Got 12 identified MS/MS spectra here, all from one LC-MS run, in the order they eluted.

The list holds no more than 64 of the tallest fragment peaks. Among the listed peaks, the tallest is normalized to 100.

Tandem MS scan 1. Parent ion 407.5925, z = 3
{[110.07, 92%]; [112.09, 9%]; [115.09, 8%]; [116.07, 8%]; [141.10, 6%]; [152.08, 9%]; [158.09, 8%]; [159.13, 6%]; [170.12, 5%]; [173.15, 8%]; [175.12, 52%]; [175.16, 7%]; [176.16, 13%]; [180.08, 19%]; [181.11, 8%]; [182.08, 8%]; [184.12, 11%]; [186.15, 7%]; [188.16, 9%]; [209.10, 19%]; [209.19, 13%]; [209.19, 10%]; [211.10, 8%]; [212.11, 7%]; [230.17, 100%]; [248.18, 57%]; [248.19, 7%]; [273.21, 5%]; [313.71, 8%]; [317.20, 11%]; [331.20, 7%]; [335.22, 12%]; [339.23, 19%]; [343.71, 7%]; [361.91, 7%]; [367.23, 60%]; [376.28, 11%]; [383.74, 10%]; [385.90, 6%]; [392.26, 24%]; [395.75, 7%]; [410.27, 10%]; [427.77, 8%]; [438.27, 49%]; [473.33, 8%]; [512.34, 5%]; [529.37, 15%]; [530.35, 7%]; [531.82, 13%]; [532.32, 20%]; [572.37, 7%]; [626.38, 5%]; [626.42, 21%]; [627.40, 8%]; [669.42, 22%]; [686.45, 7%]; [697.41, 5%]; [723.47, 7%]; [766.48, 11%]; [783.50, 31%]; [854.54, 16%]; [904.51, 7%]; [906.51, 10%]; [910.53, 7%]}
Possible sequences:
  [TMT6plex]-HAPPGK[TMT6plex]R	0.98
Mods: a TMT 6/10/11-plex tag on the N-terminus and a TMT 6/10/11-plex tag on K6; Elemental formula: C49[13C]8H95N15[15N]2O12; Monoisotopic mass: 1219.7555 Da
Ion assignments: 110.07 is H immonium; 112.09 is R-NH3 immonium; 158.09 is y1-NH3; 175.12 is y1; 184.12 is b1²⁺; 230.17 is cleaved tag; 335.22 is y4-NH3²⁺; 339.23 is a1; 367.23 is b1; 383.74 is y5-NH3²⁺; 392.26 is y5²⁺; 410.27 is a2; 427.77 is y6²⁺; 438.27 is b2; 512.34 is int. PGK[TMT6plex]; 572.37 is y3-NH3; 669.42 is y4-NH3; 686.45 is y4; 766.48 is y5-NH3; 783.50 is y5; 854.54 is y6

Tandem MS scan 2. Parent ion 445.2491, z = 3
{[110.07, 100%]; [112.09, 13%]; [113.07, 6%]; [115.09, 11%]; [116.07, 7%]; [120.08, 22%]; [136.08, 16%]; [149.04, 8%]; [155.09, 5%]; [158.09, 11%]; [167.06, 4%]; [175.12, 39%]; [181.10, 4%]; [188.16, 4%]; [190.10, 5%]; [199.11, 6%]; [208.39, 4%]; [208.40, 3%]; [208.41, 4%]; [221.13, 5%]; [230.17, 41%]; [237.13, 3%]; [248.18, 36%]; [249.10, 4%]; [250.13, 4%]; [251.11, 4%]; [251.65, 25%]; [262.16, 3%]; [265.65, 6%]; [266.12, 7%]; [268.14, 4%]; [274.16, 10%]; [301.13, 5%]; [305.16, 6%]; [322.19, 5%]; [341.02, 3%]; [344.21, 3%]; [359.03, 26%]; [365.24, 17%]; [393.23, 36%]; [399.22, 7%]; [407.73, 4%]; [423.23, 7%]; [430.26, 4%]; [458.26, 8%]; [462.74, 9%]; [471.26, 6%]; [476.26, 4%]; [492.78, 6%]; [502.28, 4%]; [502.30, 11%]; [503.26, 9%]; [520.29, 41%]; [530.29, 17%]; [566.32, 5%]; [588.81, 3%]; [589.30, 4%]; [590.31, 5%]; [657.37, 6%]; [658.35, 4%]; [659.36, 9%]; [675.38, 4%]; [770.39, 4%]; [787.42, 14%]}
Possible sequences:
  [TMT6plex]-YHQRPTFR	0.99
Mods: a TMT 6/10/11-plex tag on the N-terminus; Elemental formula: C58[13C]4H93N18[15N]O14; Monoisotopic mass: 1332.7254 Da
Ion assignments: 110.07 is H immonium; 112.09 is R-NH3 immonium; 120.08 is F immonium; 136.08 is Y immonium; 158.09 is y1-NH3; 175.12 is y1; 181.10 is int. PT-H2O; 199.11 is int. PT; 230.17 is cleaved tag; 265.65 is b2²⁺; 266.12 is int. HQ; 305.16 is y2-NH3; 322.19 is y2; 365.24 is a1; 393.23 is b1; 399.22 is b4-NH3²⁺; 407.73 is b4²⁺; 423.23 is y3; 462.74 is y7-NH3²⁺; 471.26 is y7²⁺; 502.28 is y4-H2O; 502.30 is a2; 503.26 is y4-NH3; 520.29 is y4; 530.29 is b2; 658.35 is b3; 659.36 is y5-NH3; 787.42 is y6-NH3

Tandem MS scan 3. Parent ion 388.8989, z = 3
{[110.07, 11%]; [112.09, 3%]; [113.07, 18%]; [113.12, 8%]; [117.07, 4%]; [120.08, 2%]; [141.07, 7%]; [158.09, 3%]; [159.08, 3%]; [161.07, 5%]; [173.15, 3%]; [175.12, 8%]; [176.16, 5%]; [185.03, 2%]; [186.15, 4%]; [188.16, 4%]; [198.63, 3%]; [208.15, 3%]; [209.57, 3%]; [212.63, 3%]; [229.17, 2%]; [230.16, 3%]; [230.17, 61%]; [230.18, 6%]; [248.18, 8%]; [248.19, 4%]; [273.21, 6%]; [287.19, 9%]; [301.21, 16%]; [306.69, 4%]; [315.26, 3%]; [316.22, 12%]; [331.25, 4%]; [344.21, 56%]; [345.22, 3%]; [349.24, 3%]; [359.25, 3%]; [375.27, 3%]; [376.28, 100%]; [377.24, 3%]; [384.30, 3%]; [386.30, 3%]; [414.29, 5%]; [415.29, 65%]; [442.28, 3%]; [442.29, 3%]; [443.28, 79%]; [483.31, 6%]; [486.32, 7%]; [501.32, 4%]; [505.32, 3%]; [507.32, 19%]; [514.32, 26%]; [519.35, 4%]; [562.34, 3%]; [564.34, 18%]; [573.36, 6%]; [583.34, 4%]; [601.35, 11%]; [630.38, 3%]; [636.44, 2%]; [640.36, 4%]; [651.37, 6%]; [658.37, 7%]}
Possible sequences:
  [TMT6plex]-GGVASGMK[TMT6plex]	0.99
Mods: a TMT 6/10/11-plex tag on the N-terminus and a TMT 6/10/11-plex tag on K8; Elemental formula: C44[13C]8H91N11[15N]2O14S; Monoisotopic mass: 1163.6738 Da
Ion assignments: 141.07 is int. AS-H2O; 159.08 is int. AS; 230.17 is cleaved tag; 287.19 is b1; 316.22 is a2; 344.21 is b2; 359.25 is y1-NH3; 376.28 is y1; 415.29 is a3; 443.28 is b3; 486.32 is a4; 507.32 is y2; 514.32 is b4; 564.34 is y3; 573.36 is a5; 583.34 is b5-H2O; 601.35 is b5; 630.38 is a6; 640.36 is b6-H2O; 651.37 is y4; 658.37 is b6

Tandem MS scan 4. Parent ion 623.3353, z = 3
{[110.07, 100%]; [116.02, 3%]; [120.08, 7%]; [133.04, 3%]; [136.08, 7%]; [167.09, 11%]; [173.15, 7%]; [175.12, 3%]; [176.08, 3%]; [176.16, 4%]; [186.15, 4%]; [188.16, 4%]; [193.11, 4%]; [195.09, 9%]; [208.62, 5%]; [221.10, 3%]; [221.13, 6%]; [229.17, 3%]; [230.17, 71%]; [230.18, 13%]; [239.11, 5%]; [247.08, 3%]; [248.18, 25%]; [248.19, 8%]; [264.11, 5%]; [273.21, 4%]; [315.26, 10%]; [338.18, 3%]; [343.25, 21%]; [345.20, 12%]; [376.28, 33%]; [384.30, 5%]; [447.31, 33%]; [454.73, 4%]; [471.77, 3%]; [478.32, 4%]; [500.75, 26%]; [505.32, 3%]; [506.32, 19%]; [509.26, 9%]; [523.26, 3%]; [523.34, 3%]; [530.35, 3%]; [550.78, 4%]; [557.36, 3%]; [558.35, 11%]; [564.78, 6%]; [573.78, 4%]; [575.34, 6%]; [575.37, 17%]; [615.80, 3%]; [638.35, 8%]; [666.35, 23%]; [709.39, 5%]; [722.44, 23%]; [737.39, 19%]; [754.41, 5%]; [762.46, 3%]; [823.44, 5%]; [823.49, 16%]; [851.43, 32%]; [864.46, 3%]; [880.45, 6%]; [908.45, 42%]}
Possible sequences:
  [TMT6plex]-LYC[Carbamidomethyl]ANGHTFQAK[TMT6plex]	0.99
Mods: a TMT 6/10/11-plex tag on the N-terminus, carbamidomethylation on C3 and a TMT 6/10/11-plex tag on K12; Elemental formula: C78[13C]8H132N20[15N]2O22S; Monoisotopic mass: 1866.9816 Da
Ion assignments: 110.07 is H immonium; 120.08 is F immonium; 133.04 is C(cam) immonium; 136.08 is Y immonium; 167.09 is int. GH-CO; 195.09 is int. GH; 221.10 is int. HT-H2O; 230.17 is cleaved tag; 239.11 is int. HT; 315.26 is a1; 343.25 is b1; 376.28 is y1; 447.31 is y2; 471.77 is y6-H2O²⁺; 478.32 is a2; 506.32 is b2; 523.26 is b7²⁺; 557.36 is y3-H2O; 558.35 is y3-NH3; 564.78 is b8-H2O²⁺; 573.78 is b8²⁺; 575.37 is y3; 638.35 is a3; 666.35 is b3; 709.39 is a4; 722.44 is y4; 737.39 is b4; 823.44 is a5; 823.49 is y5; 851.43 is b5; 880.45 is a6; 908.45 is b6

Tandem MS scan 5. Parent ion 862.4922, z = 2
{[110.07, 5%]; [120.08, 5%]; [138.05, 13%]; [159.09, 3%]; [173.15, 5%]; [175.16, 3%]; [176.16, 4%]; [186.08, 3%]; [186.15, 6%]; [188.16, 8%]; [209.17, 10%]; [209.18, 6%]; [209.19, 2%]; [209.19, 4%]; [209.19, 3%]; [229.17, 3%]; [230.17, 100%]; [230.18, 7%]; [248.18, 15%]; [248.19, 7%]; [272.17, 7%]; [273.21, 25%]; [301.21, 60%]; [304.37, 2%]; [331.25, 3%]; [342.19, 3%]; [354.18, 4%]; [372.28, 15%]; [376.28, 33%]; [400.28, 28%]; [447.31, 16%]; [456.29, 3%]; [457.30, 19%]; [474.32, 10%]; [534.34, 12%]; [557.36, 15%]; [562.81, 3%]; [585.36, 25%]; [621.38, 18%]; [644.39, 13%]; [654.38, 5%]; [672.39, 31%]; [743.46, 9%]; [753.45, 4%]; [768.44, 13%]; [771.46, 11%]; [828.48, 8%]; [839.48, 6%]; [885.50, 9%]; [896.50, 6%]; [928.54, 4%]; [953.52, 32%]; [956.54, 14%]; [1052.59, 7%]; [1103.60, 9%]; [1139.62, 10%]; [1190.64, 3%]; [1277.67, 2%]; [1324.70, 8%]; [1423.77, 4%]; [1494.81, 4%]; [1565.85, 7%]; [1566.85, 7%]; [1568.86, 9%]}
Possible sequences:
  [TMT6plex]-AVGQSVGGAFSSAK[TMT6plex]	0.99
Mods: a TMT 6/10/11-plex tag on the N-terminus and a TMT 6/10/11-plex tag on K14; Elemental formula: C70[13C]8H128N18[15N]2O23; Monoisotopic mass: 1722.9670 Da
Ion assignments: 120.08 is F immonium; 230.17 is cleaved tag; 273.21 is a1; 301.21 is b1; 372.28 is a2; 376.28 is y1; 400.28 is b2; 447.31 is y2; 457.30 is b3; 534.34 is y3; 557.36 is a4; 585.36 is b4; 621.38 is y4; 644.39 is a5; 654.38 is b5-H2O; 672.39 is b5; 743.46 is a6; 753.45 is b6-H2O; 768.44 is y5; 771.46 is b6; 828.48 is b7; 839.48 is y6; 885.50 is b8; 896.50 is y7; 928.54 is a9; 953.52 is y8; 956.54 is b9; 1052.59 is y9; 1103.60 is b10; 1139.62 is y10; 1190.64 is b11; 1277.67 is b12; 1324.70 is y12; 1423.77 is y13

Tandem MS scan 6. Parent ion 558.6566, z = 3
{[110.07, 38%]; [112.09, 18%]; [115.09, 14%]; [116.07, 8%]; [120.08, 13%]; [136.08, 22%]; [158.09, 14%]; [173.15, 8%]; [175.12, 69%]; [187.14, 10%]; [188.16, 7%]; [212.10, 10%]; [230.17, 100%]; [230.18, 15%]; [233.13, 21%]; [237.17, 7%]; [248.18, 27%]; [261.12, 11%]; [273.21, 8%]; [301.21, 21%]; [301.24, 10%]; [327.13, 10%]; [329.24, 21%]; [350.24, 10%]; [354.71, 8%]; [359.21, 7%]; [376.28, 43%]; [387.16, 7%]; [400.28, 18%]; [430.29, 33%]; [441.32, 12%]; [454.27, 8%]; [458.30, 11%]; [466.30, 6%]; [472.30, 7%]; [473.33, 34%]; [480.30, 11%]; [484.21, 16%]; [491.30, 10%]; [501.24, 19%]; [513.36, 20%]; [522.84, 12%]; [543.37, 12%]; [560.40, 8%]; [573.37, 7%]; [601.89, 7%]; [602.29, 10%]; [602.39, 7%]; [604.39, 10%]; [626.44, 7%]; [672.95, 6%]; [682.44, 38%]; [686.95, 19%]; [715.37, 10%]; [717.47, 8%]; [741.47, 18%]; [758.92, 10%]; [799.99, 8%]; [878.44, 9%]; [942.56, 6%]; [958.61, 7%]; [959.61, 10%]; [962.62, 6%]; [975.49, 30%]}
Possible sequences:
  [TMT6plex]-VTLRPYLTPNDR	0.99
Mods: a TMT 6/10/11-plex tag on the N-terminus; Elemental formula: C72[13C]4H125N20[15N]O21; Monoisotopic mass: 1672.9463 Da
Ion assignments: 112.09 is R-NH3 immonium; 136.08 is Y immonium; 158.09 is y1-NH3; 175.12 is y1; 230.17 is cleaved tag; 301.24 is a1; 327.13 is int. PND; 329.24 is b1; 350.24 is b4²⁺; 387.16 is y3-NH3; 430.29 is b2; 480.30 is b6²⁺; 484.21 is y4-NH3; 501.24 is y4; 543.37 is b3; 602.29 is y5; 682.44 is b4-NH3; 715.37 is y6; 878.44 is y7; 942.56 is b6-NH3; 975.49 is y8

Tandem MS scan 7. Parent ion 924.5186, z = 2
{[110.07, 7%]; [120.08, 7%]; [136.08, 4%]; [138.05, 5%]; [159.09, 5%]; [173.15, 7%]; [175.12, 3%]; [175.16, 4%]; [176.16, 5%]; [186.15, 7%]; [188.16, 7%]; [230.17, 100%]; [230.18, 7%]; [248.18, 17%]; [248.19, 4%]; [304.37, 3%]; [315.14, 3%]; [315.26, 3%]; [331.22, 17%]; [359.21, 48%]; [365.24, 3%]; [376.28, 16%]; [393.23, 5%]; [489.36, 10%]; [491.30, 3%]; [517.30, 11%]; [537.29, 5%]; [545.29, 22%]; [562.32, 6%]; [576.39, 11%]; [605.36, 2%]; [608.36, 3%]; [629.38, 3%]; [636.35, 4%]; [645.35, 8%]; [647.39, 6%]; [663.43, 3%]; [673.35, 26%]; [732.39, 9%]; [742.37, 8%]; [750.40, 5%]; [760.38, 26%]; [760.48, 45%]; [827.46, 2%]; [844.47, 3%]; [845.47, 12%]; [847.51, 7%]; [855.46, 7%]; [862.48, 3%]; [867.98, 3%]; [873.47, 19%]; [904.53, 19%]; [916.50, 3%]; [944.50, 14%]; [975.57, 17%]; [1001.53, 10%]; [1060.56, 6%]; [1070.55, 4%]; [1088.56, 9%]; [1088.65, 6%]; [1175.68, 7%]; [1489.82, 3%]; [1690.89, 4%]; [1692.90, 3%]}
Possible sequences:
  [TMT6plex]-EWQSLAGSPSSK[TMT6plex]L	0.99
Mods: a TMT 6/10/11-plex tag on the N-terminus and a TMT 6/10/11-plex tag on K12; Elemental formula: C77[13C]8H136N18[15N]2O25; Monoisotopic mass: 1847.0195 Da
Ion assignments: 159.09 is W immonium; 230.17 is cleaved tag; 315.14 is int. WQ; 331.22 is a1; 359.21 is b1; 489.36 is y2; 517.30 is a2; 545.29 is b2; 576.39 is y3; 629.38 is int. PSSK[TMT6plex]; 645.35 is a3; 663.43 is y4; 673.35 is b3; 732.39 is a4; 742.37 is b4-H2O; 760.38 is b4; 760.48 is y5; 845.47 is a5; 847.51 is y6; 855.46 is b5-H2O; 873.47 is b5; 904.53 is y7; 916.50 is a6; 944.50 is b6; 975.57 is y8; 1001.53 is b7; 1060.56 is a8; 1070.55 is b8-H2O; 1088.56 is b8; 1088.65 is y9; 1175.68 is y10; 1489.82 is y12

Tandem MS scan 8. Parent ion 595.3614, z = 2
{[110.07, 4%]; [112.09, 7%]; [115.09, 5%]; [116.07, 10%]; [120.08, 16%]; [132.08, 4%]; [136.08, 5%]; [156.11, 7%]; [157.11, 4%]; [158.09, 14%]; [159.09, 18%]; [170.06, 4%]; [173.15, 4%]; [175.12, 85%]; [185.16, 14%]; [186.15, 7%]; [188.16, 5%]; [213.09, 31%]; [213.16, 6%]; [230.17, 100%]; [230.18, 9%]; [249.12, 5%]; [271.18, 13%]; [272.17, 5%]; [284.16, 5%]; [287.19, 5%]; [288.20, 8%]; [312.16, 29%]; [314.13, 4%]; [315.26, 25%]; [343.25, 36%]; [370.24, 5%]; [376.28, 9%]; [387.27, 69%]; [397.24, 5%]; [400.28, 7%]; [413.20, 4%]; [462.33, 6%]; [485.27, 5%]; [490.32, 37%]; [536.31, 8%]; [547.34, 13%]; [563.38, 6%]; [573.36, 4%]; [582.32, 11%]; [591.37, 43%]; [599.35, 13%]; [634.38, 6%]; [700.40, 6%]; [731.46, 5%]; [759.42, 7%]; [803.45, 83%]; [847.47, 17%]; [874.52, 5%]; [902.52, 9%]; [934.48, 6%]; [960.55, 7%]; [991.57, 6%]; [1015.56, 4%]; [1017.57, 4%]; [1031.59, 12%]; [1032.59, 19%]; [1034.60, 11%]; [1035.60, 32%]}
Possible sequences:
  [TMT6plex]-LFTPDVIR	0.99
Mods: a TMT 6/10/11-plex tag on the N-terminus; Elemental formula: C53[13C]4H93N12[15N]O14; Monoisotopic mass: 1188.7069 Da
Ion assignments: 112.09 is R-NH3 immonium; 120.08 is F immonium; 157.11 is y1-H2O; 158.09 is y1-NH3; 175.12 is y1; 185.16 is int. VI-CO; 213.09 is int. PD; 213.16 is int. VI; 230.17 is cleaved tag; 249.12 is int. FT; 271.18 is y2-NH3; 288.20 is y2; 312.16 is int. PDV; 314.13 is int. TPD; 315.26 is a1; 343.25 is b1; 370.24 is y3-NH3; 387.27 is y3; 413.20 is int. TPDV; 462.33 is a2; 485.27 is y4-NH3; 490.32 is b2; 563.38 is a3; 573.36 is b3-H2O; 582.32 is y5-NH3; 591.37 is b3; 599.35 is y5; 700.40 is y6; 803.45 is b5; 847.47 is y7; 874.52 is a6; 902.52 is b6

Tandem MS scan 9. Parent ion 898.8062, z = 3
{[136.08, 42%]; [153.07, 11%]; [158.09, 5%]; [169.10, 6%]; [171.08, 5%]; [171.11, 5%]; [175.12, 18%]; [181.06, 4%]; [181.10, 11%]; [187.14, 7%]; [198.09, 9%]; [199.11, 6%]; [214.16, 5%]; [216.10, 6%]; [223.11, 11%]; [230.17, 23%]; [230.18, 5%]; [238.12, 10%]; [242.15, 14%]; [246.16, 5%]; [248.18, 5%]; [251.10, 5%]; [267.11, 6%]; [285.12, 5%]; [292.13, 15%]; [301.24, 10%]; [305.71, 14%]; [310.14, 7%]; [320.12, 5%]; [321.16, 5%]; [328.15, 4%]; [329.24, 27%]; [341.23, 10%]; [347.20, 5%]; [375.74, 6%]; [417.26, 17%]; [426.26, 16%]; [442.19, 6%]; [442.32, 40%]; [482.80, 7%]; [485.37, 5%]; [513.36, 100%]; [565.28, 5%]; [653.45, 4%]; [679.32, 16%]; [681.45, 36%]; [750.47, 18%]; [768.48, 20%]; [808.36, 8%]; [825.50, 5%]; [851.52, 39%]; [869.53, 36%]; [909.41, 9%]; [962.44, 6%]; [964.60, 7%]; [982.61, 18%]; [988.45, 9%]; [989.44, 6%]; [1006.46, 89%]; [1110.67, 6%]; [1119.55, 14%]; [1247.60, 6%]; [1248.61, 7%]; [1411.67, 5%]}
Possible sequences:
  [TMT6plex]-VLAPASTLQSSYQIPTENSMTAR	0.99
Mods: a TMT 6/10/11-plex tag on the N-terminus; Elemental formula: C113[13C]4H193N30[15N]O39S; Monoisotopic mass: 2693.3897 Da
Ion assignments: 136.08 is Y immonium; 158.09 is y1-NH3; 169.10 is int. AP; 171.11 is int. PT-CO; 175.12 is y1; 181.10 is int. PT-H2O; 198.09 is int. QS-H2O; 199.11 is int. PT; 214.16 is int. LQ-CO; 216.10 is int. QS; 223.11 is int. SY-CO; 230.17 is cleaved tag; 242.15 is int. LQ; 246.16 is y2; 251.10 is int. SY; 292.13 is int. YQ; 301.24 is a1; 310.14 is int. PTE-H2O; 328.15 is int. PTE; 329.24 is b1; 347.20 is y3; 442.19 is int. PTEN; 442.32 is b2; 485.37 is a3; 513.36 is b3; 565.28 is y5; 653.45 is a5; 679.32 is y6; 681.45 is b5; 750.47 is b6-H2O; 768.48 is b6; 808.36 is y7; 851.52 is b7-H2O; 869.53 is b7; 909.41 is y8; 964.60 is b8-H2O; 982.61 is b8; 988.45 is y9-H2O; 989.44 is y9-NH3; 1006.46 is y9; 1110.67 is b9; 1119.55 is y10; 1247.60 is y11; 1248.61 is y11 iso1

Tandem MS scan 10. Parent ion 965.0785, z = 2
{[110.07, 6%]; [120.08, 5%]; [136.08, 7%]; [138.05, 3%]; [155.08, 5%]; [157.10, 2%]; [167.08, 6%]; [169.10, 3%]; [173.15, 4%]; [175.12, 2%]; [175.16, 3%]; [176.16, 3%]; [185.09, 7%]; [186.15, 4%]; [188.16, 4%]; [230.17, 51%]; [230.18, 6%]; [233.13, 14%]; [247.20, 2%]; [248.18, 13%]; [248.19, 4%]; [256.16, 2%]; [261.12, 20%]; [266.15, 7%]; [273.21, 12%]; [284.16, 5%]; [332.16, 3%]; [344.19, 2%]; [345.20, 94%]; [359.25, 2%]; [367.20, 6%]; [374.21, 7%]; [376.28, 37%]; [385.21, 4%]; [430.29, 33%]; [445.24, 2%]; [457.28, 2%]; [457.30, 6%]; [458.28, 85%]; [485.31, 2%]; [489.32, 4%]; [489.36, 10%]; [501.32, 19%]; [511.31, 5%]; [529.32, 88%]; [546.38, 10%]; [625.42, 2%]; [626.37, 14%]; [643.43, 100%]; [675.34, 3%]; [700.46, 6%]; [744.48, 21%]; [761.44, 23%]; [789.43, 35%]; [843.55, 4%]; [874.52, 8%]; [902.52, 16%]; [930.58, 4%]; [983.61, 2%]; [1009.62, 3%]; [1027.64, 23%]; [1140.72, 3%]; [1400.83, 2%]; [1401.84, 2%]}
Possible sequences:
  [TMT6plex]-DLAPYLPSVTPGLK[TMT6plex]	0.99
Mods: a TMT 6/10/11-plex tag on the N-terminus and a TMT 6/10/11-plex tag on K14; Elemental formula: C85[13C]8H151N17[15N]2O24; Monoisotopic mass: 1928.1388 Da
Ion assignments: 136.08 is Y immonium; 155.08 is int. PG; 157.10 is int. PS-CO; 167.08 is int. PS-H2O; 169.10 is int. AP; 185.09 is int. PS; 230.17 is cleaved tag; 233.13 is int. PY-CO; 261.12 is int. PY; 266.15 is int. PSV-H2O; 284.16 is int. PSV; 332.16 is int. APY; 345.20 is b1; 359.25 is y1-NH3; 374.21 is int. PYL; 376.28 is y1; 385.21 is int. PSVT; 430.29 is a2; 445.24 is int. LAPY; 457.28 is y7-NH3²⁺; 458.28 is b2; 489.36 is y2; 501.32 is a3; 511.31 is b3-H2O; 529.32 is b3; 546.38 is y3; 625.42 is y4-H2O; 626.37 is b4; 643.43 is y4; 744.48 is y5; 761.44 is a5; 789.43 is b5; 843.55 is y6; 874.52 is a6; 902.52 is b6; 930.58 is y7; 1009.62 is y8-H2O; 1027.64 is y8; 1140.72 is y9; 1400.83 is y11; 1401.84 is y11 iso1

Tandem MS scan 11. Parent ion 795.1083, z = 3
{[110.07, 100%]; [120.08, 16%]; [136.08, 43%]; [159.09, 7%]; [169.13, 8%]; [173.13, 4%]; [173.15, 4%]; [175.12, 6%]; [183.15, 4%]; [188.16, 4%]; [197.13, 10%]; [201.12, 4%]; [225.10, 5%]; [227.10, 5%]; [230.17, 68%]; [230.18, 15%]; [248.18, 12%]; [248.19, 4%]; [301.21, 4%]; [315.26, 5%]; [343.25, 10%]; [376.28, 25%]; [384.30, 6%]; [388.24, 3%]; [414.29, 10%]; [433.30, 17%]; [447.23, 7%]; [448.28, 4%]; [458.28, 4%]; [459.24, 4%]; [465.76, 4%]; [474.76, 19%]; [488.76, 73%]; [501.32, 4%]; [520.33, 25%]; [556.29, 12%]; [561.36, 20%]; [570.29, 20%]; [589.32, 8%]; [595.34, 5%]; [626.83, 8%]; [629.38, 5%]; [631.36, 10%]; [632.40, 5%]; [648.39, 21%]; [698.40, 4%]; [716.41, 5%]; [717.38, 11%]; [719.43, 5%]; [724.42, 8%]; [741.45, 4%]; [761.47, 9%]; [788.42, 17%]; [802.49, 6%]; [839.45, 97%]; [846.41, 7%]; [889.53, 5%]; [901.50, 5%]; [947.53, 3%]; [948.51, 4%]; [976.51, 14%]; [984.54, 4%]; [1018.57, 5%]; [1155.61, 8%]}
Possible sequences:
  [TMT6plex]-LAFYDHYLIEQIQSGK[TMT6plex]	0.99
Mods: a TMT 6/10/11-plex tag on the N-terminus and a TMT 6/10/11-plex tag on K16; Elemental formula: C106[13C]8H173N23[15N]2O30; Monoisotopic mass: 2382.2989 Da
Ion assignments: 110.07 is H immonium; 120.08 is F immonium; 136.08 is Y immonium; 230.17 is cleaved tag; 315.26 is a1; 343.25 is b1; 376.28 is y1; 414.29 is b2; 433.30 is y2; 488.76 is b6²⁺; 520.33 is y3; 561.36 is b3; 570.29 is b7²⁺; 626.83 is b8²⁺; 631.36 is y4-NH3; 648.39 is y4; 724.42 is b4; 761.47 is y5; 839.45 is b5; 889.53 is y6; 948.51 is a6; 976.51 is b6; 1018.57 is y7

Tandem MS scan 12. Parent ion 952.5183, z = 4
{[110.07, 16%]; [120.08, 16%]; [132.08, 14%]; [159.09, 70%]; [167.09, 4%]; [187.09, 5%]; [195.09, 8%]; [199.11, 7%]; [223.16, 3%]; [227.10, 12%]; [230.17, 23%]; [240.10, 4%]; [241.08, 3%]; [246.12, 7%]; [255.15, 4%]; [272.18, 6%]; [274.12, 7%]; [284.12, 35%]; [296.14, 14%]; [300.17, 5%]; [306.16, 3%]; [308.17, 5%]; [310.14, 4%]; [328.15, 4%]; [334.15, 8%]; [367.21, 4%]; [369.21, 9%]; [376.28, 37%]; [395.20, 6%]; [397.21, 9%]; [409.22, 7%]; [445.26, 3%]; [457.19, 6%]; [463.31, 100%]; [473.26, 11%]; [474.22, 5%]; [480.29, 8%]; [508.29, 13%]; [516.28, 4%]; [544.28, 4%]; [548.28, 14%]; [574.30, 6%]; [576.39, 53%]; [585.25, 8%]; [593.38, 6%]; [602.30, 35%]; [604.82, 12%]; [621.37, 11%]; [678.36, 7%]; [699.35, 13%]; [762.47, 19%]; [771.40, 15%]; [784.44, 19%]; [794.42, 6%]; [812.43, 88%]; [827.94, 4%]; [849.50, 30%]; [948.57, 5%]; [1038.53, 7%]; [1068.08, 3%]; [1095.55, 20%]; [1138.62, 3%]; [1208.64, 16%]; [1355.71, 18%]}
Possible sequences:
  [TMT6plex]-GGEEPLPEGLFWLLVTGHIPTEEQVSWLSK[TMT6plex]	0.90
Mods: a TMT 6/10/11-plex tag on the N-terminus and a TMT 6/10/11-plex tag on K30; Elemental formula: C172[13C]8H274N38[15N]2O50; Monoisotopic mass: 3806.0337 Da
Ion assignments: 110.07 is H immonium; 120.08 is F immonium; 159.09 is W immonium; 167.09 is int. GH-CO; 195.09 is int. GH; 199.11 is int. PT; 223.16 is y2-H2O²⁺; 227.10 is int. EP; 230.17 is cleaved tag; 246.12 is int. SW-CO; 272.18 is int. WL-CO; 274.12 is int. SW; 284.12 is int. PEG; 296.14 is int. TGH; 300.17 is int. WL; 306.16 is int. FW-CO; 308.17 is int. GHI; 310.14 is int. PTE-H2O; 328.15 is int. PTE; 334.15 is int. FW; 376.28 is y1; 395.20 is int. VTGH; 397.21 is int. LPEG; 409.22 is int. TGHI; 445.26 is a3; 457.19 is int. PTEE; 463.31 is y2; 473.26 is b3; 544.28 is int. PEGLF; 574.30 is a4; 576.39 is y3; 585.25 is int. PTEEQ; 602.30 is b4; 699.35 is b5; 762.47 is y4; 784.44 is a6; 794.42 is b6-H2O; 812.43 is b6; 849.50 is y5; 948.57 is y6; 1038.53 is b8; 1068.08 is y17-H2O²⁺; 1095.55 is b9; 1208.64 is b10; 1355.71 is b11

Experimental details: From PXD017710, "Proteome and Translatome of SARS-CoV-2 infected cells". Origin (species): Homo sapiens. Conditions of this sample: run type: fraction series; material: cells; fraction: 6. For digestion, trypsin was used. Mass spectrometer Q Exactive HF, fragmentation HCD.